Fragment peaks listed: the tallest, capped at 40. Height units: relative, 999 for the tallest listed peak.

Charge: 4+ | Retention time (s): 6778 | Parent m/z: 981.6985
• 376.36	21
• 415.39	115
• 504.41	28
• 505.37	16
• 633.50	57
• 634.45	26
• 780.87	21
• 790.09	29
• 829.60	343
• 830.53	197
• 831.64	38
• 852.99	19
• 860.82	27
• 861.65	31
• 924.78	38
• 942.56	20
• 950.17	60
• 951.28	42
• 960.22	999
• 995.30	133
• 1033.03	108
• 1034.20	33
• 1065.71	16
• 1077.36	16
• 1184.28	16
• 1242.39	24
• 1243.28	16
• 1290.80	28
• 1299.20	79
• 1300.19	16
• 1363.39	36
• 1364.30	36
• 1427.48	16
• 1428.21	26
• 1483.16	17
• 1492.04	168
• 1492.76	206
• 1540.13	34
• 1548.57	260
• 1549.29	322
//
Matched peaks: y1 (376.36), y2 (504.41), y5 (829.60), y5 2+ (415.39), y6 (942.56), b14 2+ (790.09), b16 2+ (860.82), b23 2+ (1242.39), b25 2+ (1363.39), b27 2+ (1492.04), b28 2+ (1548.57), y6-H2O (924.78), b18-H2O 2+ (960.22), y5 iso1 (830.53)
Peptide call: NGFPHPEPDC[Carbamidomethyl]NPSEAASEESNSEIEQEIPVEQK[TMT6plex], probable
Modified residues: carbamidomethylation on C10 and a TMT 6/10/11-plex tag on K33
Calculated mass: 3922.7642 Da
Precursor error: +0.2 ppm
Bond coverage: 8 of 32
Organism: Homo sapiens

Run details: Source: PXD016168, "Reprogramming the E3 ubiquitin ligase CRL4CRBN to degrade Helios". In terms of species, the sample is from Homo sapiens. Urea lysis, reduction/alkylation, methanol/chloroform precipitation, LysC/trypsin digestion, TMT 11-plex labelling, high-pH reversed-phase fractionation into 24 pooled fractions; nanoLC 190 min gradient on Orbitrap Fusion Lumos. Conditions of this sample: run type: fraction series; strain: Jurkat; material: cells; health: T-cell acute lymphoblastic leukemia cell line; time: 4 hours; tmt channels: vehicle (DMSO) x3, ALV1 1 µM, ALV2 1 µM; fraction: 13. The peptides result from digestion with trypsin. Run on Orbitrap Fusion Lumos, fragmented with CID. MS2 resolution: low (0.5 m/z tolerance).